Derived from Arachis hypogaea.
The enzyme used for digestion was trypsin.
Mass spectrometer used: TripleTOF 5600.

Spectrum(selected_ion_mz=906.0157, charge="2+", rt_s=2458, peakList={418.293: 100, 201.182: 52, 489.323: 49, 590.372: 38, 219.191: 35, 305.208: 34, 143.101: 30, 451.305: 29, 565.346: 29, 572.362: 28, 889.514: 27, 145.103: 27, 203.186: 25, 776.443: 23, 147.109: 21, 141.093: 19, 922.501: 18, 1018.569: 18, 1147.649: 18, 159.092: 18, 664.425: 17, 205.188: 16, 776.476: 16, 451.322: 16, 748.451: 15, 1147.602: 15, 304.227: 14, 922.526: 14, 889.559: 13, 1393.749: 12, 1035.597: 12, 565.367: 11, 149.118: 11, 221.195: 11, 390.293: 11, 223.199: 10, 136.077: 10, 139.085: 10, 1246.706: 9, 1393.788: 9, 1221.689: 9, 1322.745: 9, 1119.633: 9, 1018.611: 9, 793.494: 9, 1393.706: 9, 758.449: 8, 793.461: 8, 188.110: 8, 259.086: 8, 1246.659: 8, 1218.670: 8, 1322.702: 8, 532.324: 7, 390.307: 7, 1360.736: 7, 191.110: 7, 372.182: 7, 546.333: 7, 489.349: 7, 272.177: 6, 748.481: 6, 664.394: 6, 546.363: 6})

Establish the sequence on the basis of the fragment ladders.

The precursor's neutral mass is 1810.017 Da, given m/z 906.0157 and charge 2+.

y series, C-terminal residue first, counted from water plus a proton (19.018):
y1 451.322: +432.304 = K(+304.21)
y2 565.367: +114.045 = N
y3 664.425: +99.058 = V
y4 793.461: +129.036 = E
y6 1035.597: +242.136 = a mass that would fit E + L/I
y7 1221.689: +186.092 = W
y8 1322.745: +101.056 = T
The gap from the last y ion to the whole peptide (MH+) is 488.28, which corresponds to a mass that would fit P + S, after taking off the terminal +304.21

The b ladder begins at 1.007 (a proton) and is read from the N-terminus:
b1 418.293: +417.286 = L/I with the terminal +304.21
b3 590.372: +172.079 = a mass that would fit A + T
b 1018.569: +428.197 = residues not identified by this step
b 1360.736: +342.167 = a mass that would fit R + W
From the final b ion to the full peptide (MH+, water subtracted): 432.28 = K(+304.21)

Between the cleavages of b 418.293 and y 1322.745, by the precursor mass: 70.99 = A

Putting the steps together: [+304.2054]-LATW[242.136 Da]EVNK[+304.2054]. This is not a full sequence. Read L as L or I.

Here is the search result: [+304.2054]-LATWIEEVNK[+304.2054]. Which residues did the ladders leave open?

- IE: calculated 242.127, observed 242.136
Whole peptide: calculated 1810.045 Da, measured 1810.017.

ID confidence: confident, 99%
Interpreted peaks: 418.293 b1; 590.372 b3; 572.362 b3-H2O; 776.443 y4-NH3; 1018.569 b6; 1147.649 b7; 159.092 imm. W; 664.425 y3; 776.476 b4; 451.322 y1; 922.526 y5; 889.559 b5; 1393.749 y9; 1035.597 y6; 565.367 y2; 1246.706 b8; 1221.689 y7; 1322.745 y8; 758.449 b4-H2O; 793.461 y4; 390.307 a1; 1360.736 b9